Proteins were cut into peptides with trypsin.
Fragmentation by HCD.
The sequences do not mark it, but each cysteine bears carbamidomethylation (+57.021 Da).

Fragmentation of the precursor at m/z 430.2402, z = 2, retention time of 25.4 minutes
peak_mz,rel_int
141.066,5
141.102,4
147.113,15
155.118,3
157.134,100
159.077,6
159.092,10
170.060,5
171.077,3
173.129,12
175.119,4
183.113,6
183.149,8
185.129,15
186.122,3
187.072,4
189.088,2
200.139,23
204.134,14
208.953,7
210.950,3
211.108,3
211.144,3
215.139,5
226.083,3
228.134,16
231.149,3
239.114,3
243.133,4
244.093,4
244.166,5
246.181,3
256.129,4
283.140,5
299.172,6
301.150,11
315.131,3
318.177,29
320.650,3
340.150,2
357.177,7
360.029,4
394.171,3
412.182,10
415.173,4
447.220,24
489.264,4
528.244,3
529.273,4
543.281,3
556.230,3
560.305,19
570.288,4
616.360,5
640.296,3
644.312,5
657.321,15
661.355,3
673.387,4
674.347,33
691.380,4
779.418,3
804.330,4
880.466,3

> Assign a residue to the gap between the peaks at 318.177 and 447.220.
The spacing of 129.043 matches glutamate (E), whose residue mass is 129.043.

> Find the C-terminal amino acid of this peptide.
Lysine, K.

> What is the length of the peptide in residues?
7 residues.

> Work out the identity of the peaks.
318.177 y3
447.220 y4
560.305 y5
147.113 y1
204.134 y2
301.150 y3-NH3
159.092 Imm-W
357.177 int(LEN)
673.387 y6
186.122 y2-H2O
543.281 y5-NH3

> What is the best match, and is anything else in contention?
#1 WILENGK (prob. 90%)

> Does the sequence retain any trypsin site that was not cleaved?
No missed sites.

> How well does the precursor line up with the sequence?
Compared with the calculated m/z (430.2373), the error amounts to +6.8 ppm.

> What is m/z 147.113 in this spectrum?
You are looking at y1 at m/z 147.113, which corresponds to the last residue (K), charge 1+.